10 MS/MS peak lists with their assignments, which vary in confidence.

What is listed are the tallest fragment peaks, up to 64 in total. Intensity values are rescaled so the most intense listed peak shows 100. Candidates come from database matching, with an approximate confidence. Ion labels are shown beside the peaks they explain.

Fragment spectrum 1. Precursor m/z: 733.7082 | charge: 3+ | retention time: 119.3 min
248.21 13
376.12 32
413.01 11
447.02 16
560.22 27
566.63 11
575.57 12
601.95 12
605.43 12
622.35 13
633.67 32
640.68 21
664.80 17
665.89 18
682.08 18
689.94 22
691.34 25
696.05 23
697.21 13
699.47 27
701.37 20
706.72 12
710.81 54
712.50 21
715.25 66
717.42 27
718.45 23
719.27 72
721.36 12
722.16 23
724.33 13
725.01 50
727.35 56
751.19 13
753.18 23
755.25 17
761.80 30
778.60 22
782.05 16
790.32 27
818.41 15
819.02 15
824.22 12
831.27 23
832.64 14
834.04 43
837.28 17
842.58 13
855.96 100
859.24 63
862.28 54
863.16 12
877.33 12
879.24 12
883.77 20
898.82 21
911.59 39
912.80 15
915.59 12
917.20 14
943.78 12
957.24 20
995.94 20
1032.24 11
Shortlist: no peptide assigned

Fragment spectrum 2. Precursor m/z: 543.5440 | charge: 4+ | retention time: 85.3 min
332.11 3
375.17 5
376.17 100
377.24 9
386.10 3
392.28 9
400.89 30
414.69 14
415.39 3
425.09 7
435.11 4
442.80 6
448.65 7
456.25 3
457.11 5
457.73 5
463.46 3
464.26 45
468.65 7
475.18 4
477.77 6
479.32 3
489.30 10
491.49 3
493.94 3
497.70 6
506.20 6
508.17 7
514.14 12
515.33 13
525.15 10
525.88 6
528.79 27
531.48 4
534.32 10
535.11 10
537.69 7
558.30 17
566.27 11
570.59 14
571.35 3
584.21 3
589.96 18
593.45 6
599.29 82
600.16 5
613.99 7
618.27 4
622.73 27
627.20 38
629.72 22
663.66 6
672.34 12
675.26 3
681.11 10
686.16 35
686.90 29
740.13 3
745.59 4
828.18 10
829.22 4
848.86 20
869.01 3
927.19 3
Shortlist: unassigned

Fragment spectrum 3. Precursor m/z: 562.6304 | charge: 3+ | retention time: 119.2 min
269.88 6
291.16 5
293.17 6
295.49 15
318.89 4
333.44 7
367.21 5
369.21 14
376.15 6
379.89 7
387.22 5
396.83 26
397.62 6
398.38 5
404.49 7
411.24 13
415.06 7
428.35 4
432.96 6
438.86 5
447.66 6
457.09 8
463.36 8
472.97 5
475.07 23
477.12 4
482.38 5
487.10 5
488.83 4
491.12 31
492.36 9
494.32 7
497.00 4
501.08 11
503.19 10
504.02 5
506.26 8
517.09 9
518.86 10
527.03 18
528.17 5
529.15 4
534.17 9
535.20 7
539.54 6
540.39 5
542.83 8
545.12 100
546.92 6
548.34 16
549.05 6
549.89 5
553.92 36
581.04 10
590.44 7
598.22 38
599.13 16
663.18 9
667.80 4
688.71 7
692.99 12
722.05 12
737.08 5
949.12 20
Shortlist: no peptide assigned

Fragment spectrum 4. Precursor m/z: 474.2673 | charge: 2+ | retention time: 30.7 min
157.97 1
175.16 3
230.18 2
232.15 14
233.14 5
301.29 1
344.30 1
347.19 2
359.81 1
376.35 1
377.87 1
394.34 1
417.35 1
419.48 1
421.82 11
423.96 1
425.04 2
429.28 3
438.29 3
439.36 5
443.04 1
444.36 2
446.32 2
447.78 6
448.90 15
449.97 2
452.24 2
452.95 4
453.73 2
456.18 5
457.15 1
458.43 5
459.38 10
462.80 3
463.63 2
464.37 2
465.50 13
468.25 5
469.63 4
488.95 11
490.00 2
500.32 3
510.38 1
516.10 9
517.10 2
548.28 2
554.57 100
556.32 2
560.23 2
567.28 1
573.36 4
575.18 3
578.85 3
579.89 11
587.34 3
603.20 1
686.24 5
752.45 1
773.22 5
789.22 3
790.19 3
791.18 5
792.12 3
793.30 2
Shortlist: no confident match

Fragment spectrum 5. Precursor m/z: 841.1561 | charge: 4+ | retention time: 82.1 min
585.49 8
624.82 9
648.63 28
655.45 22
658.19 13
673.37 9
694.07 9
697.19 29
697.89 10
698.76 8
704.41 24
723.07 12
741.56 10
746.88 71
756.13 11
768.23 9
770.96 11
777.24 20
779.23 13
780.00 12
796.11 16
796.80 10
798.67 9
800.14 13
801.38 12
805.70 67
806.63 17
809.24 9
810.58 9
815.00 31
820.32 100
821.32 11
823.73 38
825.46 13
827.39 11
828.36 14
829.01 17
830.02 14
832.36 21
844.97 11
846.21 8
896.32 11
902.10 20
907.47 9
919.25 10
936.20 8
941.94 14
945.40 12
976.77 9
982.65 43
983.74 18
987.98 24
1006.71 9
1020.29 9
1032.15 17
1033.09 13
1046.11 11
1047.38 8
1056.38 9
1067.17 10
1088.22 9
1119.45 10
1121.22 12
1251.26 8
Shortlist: no peptide assigned

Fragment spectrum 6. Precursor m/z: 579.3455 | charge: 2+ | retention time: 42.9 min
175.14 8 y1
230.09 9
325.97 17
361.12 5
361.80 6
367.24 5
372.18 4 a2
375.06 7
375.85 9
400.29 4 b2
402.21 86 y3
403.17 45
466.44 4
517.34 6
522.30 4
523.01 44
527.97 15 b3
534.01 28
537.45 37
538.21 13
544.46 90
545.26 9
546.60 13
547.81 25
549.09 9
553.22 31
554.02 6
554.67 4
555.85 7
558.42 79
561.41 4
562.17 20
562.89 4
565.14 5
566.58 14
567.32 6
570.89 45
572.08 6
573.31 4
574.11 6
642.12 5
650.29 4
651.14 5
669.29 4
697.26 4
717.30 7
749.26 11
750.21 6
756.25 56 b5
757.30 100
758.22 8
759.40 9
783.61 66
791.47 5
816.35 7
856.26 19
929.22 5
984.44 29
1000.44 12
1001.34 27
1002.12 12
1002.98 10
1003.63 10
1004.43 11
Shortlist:
#1 (tmt)-GLQLDVQR | 0.30

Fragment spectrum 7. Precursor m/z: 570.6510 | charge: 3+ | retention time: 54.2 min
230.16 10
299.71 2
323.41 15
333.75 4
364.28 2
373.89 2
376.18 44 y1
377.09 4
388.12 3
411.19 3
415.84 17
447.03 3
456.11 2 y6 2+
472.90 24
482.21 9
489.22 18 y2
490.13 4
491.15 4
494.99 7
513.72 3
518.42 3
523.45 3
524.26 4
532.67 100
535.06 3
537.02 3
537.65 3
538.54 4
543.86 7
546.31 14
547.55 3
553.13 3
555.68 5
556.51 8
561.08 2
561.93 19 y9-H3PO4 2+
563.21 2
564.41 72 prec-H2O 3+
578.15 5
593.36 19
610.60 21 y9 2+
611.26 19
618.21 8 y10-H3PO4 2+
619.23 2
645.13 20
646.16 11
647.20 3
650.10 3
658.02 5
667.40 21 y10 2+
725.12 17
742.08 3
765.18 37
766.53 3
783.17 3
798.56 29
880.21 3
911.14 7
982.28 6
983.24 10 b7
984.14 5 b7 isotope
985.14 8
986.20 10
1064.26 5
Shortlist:
#1 (tmt)-FLAS(ph)APSHTLK(tmt) | 0.75
#2 (tmt)-FLASAPS(ph)HTLK(tmt) | 0.10
Too few site-determining ions to place the modification firmly.

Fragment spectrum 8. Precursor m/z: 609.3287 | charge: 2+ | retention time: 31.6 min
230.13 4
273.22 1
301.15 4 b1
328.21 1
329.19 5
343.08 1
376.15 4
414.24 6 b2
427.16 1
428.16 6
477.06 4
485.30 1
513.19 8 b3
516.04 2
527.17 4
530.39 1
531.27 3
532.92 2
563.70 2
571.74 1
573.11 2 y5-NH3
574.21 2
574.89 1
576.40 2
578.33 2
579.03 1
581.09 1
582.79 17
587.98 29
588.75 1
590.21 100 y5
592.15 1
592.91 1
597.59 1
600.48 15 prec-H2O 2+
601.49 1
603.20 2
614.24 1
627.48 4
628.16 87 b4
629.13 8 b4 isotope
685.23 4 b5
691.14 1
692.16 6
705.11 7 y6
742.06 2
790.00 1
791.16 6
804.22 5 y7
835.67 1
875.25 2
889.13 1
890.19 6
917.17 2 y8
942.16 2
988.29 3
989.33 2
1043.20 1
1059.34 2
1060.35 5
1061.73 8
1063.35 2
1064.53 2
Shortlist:
#1 (tmt)-ALVDGPC(cam)TR | 0.90

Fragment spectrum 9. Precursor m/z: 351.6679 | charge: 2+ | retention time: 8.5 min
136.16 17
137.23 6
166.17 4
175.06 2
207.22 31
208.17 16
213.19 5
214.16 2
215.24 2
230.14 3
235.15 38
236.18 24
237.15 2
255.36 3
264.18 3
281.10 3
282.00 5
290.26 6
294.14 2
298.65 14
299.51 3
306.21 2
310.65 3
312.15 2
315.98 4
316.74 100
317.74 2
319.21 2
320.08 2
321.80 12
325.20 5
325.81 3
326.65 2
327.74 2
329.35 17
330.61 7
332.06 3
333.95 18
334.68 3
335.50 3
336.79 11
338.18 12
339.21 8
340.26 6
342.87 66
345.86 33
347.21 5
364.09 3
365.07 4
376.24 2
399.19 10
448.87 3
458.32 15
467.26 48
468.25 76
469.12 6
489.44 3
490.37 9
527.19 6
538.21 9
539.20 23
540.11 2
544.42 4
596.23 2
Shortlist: no peptide assigned

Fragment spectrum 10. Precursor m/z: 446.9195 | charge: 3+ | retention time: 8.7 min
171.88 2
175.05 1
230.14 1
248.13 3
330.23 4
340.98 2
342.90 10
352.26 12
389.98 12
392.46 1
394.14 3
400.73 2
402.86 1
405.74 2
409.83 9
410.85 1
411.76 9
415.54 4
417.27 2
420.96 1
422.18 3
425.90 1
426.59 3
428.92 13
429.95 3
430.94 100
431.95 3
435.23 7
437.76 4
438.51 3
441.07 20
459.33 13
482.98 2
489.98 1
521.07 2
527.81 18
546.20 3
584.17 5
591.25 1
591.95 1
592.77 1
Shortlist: no reliable match

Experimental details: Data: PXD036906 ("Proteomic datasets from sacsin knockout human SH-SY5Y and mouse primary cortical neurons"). This sample is of Mus musculus origin. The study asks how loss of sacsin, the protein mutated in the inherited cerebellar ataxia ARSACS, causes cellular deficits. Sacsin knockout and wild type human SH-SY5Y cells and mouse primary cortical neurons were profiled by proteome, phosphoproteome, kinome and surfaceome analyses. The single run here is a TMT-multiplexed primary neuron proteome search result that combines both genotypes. Proteins were subjected to digestion with trypsin. Frag. method: CID. Low-resolution MS/MS; allow 0.5 m/z on fragment masses.